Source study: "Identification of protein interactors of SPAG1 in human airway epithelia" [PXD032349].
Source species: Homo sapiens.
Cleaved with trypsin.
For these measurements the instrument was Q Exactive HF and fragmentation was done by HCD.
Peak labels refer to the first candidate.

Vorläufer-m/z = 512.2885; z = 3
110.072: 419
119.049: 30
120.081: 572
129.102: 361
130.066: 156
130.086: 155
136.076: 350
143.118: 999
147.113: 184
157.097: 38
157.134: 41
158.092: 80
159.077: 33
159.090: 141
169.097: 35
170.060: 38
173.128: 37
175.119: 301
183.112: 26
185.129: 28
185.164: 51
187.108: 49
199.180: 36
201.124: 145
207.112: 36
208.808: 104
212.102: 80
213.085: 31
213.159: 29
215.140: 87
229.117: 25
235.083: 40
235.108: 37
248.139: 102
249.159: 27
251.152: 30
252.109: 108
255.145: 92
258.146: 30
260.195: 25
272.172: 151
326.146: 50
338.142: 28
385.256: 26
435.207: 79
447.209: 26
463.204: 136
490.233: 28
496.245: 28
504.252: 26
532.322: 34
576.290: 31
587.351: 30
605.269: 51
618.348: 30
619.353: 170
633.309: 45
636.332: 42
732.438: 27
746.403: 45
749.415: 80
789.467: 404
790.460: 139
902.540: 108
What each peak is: 175.119 -> y1, 272.172 -> y2, 385.256 -> y3, 532.322 -> y4, 619.353 -> y5, 732.438 -> y6, 789.467 -> y7, 902.540 -> y8, 496.245 -> b4, 633.309 -> b5, 746.403 -> b6, 158.092 -> y1-NH3, 255.145 -> y2-NH3, 143.118 -> a1, 173.128 -> int IS-CO, 183.112 -> int IS-H2O, 201.124 -> int IS, 207.112 -> int SF-CO, 212.102 -> int PN, 235.108 -> int SF, 251.152 -> int HI, 252.109 -> int NH, 258.146 -> int GIS, 326.146 -> int PNN, 463.204 -> int PNNH, 576.290 -> int PNNHI, 110.072 -> immonium H, 120.081 -> immonium F
Best candidate: [+57.0215]-LPNNHIGISFIPR
Estimated probability: 70%
Neutral mass: 1533.844 Da